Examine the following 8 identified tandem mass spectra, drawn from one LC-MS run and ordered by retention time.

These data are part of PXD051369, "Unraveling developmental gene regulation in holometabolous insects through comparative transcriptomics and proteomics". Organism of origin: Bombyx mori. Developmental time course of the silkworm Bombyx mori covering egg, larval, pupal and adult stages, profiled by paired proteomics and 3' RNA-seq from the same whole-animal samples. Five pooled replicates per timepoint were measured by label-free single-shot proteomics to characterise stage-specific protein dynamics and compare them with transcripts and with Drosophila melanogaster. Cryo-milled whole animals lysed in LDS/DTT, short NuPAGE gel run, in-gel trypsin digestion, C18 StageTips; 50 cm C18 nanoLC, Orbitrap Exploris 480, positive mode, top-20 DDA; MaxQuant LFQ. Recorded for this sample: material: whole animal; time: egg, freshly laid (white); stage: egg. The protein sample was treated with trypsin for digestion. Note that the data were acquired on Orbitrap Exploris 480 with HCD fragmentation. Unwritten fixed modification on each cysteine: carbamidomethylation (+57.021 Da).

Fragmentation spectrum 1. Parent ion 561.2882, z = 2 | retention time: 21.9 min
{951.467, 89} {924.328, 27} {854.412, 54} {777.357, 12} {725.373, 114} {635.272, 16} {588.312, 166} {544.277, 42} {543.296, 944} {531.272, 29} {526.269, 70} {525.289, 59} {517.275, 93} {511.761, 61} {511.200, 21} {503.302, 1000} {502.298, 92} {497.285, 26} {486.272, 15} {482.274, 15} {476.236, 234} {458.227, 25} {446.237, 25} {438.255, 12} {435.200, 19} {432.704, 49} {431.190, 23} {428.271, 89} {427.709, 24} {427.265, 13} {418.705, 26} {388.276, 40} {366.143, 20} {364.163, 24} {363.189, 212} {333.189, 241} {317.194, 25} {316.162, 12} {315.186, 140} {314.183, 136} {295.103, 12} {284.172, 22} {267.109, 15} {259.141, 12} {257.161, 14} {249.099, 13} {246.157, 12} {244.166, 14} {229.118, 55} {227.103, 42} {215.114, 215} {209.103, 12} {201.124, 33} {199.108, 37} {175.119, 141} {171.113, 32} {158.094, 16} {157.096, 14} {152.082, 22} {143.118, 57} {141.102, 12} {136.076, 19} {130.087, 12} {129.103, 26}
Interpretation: VAPEHAAEAAR (confidence 99%)
Peak annotations: 175.119: y1 | 246.157: y2 | 317.194: y3 | 446.237: y4 | 517.275: y5 | 259.141: y5^2 | 588.312: y6 | 725.373: y7 | 363.189: y7^2 | 854.412: y8 | 427.709: y8^2 | 951.467: y9 | 476.236: y9^2 | 511.761: y10^2 | 171.113: b2 | 158.094: y1-NH3 | 418.705: y8-H2O^2 | 143.118: a2 | 364.163: int PEH | 435.200: int APEH

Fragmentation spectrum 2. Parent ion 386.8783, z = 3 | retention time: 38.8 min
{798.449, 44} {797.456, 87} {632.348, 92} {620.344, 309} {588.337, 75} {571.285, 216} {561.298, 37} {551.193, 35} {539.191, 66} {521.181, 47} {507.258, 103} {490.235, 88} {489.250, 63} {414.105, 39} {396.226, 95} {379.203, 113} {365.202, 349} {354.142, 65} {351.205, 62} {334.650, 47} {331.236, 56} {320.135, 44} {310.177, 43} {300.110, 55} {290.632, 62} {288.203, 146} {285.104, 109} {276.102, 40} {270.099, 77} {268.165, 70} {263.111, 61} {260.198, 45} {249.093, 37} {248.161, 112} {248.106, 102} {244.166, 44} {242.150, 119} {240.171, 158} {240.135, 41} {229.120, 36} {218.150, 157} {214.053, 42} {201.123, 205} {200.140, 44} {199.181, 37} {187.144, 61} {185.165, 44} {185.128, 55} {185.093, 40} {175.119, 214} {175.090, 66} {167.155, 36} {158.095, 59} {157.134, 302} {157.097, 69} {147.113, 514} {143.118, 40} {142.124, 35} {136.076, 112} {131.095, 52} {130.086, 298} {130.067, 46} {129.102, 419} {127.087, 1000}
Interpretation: ITM[Oxidation]SEHILAK (confidence 90%)
Peak annotations: 147.113: y1 | 218.150: y2 | 331.236: y3 | 797.456: y7 | 129.102: y1-H2O | 130.086: y1-NH3 | 200.140: y2-H2O | 201.123: y2-NH3 | 187.144: a2

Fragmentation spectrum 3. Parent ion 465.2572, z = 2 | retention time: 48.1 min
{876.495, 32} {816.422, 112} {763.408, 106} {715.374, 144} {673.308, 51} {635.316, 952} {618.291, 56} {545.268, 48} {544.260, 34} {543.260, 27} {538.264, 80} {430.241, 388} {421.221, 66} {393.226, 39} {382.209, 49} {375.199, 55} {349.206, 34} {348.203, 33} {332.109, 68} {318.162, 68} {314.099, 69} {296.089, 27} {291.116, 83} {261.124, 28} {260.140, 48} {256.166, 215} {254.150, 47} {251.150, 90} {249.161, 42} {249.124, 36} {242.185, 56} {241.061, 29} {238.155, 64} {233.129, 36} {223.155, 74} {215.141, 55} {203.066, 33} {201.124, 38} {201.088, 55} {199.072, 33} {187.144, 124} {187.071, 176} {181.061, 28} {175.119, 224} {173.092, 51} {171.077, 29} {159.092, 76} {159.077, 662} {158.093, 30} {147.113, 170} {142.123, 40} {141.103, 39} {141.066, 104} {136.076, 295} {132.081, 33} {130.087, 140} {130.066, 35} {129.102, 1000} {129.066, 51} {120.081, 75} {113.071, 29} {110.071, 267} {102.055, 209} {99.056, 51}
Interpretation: ITGLDPSAR (confidence 98%)
Peak annotations: 175.119: y1 | 430.241: y4 | 545.268: y5 | 715.374: y7 | 816.422: y8 | 215.141: b2 | 158.093: y1-NH3 | 254.150: b3-H2O | 187.144: a2
Further peaks fit a co-eluting peptide: DAESDLKPYAER [z=3] - 187.071: b2 | 375.199: y3 | 538.264: y4 | 635.316: y5 | 763.408: y6 | 876.495: y7

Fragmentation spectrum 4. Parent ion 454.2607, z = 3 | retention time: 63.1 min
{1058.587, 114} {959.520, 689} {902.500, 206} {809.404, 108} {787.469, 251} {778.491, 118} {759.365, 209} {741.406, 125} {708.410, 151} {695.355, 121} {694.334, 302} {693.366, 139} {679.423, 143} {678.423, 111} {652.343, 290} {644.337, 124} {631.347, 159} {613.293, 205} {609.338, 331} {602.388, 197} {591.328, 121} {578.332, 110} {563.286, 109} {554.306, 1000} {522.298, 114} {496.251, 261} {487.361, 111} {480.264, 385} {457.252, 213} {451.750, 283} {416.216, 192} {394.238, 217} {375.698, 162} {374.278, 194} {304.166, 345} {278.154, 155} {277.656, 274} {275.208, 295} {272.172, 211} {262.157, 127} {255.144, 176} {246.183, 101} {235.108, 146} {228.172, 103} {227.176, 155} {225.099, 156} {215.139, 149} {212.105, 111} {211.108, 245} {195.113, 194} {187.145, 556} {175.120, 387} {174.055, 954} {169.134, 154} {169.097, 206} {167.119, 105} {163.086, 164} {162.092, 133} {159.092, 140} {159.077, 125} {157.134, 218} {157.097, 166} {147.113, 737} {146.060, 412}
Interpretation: SHTVALVVPNAPR (confidence 99%)
Peak annotations: 175.120: y1 | 272.172: y2 | 457.252: y4 | 554.306: y5 | 277.656: y5^2 | 225.099: b2 | 496.251: b5 | 609.338: b6 | 708.410: b7 | 255.144: y2-NH3 | 591.328: b6-H2O

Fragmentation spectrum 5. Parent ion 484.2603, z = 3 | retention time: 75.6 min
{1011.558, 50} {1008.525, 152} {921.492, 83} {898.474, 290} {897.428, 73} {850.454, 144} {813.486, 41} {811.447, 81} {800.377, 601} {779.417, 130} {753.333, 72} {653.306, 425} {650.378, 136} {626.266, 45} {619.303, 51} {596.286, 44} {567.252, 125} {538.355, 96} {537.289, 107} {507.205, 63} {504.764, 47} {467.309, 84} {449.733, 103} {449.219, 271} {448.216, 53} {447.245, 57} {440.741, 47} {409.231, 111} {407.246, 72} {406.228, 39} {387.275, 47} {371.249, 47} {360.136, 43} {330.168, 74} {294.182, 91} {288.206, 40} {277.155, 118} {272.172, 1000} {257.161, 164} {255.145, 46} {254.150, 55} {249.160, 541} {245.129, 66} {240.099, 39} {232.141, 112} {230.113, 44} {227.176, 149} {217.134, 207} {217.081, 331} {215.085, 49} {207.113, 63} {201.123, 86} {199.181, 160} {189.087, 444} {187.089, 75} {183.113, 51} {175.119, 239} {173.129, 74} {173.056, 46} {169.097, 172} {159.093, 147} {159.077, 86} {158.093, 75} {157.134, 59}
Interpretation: YIYLSGTDHIIR (confidence 99%)
Peak annotations: 175.119: y1 | 288.206: y2 | 538.355: y4 | 811.447: y7 | 406.228: y7^2 | 898.474: y8 | 449.733: y8^2 | 1011.558: y9 | 277.155: b2 | 158.093: y1-NH3 | 440.741: y8-H2O^2 | 249.160: a2

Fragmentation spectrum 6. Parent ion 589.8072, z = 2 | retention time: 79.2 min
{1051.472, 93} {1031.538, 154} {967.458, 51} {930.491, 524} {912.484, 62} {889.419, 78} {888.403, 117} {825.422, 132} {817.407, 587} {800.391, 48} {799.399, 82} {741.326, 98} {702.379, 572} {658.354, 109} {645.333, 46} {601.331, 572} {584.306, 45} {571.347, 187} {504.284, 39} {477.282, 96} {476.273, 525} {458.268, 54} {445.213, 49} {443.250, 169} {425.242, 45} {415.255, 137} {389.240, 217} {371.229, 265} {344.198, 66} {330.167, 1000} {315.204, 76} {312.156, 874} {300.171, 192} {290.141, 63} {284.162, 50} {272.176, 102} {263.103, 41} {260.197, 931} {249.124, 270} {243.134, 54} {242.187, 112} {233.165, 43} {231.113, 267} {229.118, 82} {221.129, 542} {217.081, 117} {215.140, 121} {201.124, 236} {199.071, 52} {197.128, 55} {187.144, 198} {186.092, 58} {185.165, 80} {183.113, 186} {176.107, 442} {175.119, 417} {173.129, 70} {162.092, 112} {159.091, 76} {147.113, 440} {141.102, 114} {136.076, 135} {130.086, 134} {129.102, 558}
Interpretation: FTLDTPTIDR (confidence 99%)
Peak annotations: 175.119: y1 | 504.284: y4 | 601.331: y5 | 702.379: y6 | 817.407: y7 | 930.491: y8 | 1031.538: y9 | 249.124: b2 | 584.306: y5-NH3 | 799.399: y7-H2O | 912.484: y8-H2O | 231.113: b2-H2O | 344.198: b3-H2O | 221.129: a2 | 312.156: int TLD-H2O | 330.167: int TLD

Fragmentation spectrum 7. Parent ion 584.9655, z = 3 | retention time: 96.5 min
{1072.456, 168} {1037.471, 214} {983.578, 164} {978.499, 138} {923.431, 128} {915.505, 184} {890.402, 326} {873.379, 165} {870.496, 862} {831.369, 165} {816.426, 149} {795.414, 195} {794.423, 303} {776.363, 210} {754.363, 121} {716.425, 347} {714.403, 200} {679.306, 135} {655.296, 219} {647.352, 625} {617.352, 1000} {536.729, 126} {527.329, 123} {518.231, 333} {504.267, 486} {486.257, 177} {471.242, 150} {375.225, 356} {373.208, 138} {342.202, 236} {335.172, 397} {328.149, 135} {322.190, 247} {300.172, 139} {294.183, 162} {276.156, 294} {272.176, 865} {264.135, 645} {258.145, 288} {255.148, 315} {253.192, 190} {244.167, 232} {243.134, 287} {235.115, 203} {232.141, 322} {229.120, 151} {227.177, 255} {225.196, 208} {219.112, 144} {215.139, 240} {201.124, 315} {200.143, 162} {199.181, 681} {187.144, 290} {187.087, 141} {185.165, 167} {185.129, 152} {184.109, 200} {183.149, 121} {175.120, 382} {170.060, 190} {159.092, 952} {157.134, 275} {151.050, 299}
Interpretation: NPPHSIEDFVIEVEK (confidence 99%)
Peak annotations: 276.156: y2 | 375.225: y3 | 504.267: y4 | 617.352: y5 | 716.425: y6 | 890.402: b8 | 1037.471: b9 | 258.145: y2-H2O | 486.257: y4-H2O | 300.172: y5-H2O^2 | 873.379: b8-NH3 | 184.109: a2 | 342.202: int VIE | 679.306: int PHSIED
Further peaks fit a co-eluting peptide: WIGVILDEPK [z=2] - 244.167: y2 | 373.208: y3 | 714.403: y6 | 870.496: y8 | 983.578: y9

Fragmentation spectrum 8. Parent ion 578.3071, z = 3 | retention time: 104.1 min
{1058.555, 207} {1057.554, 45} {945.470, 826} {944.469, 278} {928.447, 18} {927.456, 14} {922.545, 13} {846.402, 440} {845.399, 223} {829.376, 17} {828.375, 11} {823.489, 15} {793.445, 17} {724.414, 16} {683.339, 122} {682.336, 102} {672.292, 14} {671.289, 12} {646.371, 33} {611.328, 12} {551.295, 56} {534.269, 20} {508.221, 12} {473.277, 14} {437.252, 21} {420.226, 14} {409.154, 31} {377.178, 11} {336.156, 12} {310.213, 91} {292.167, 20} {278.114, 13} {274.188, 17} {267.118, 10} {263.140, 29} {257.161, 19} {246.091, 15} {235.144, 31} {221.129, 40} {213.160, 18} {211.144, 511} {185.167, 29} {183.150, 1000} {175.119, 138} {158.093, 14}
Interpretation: TFSAQFEVVLEVAHR (confidence 90%)
Peak annotations: 175.119: y1 | 611.328: y5 | 724.414: y6 | 823.489: y7 | 922.545: y8 | 336.156: b3 | 158.093: y1-NH3 | 221.129: a2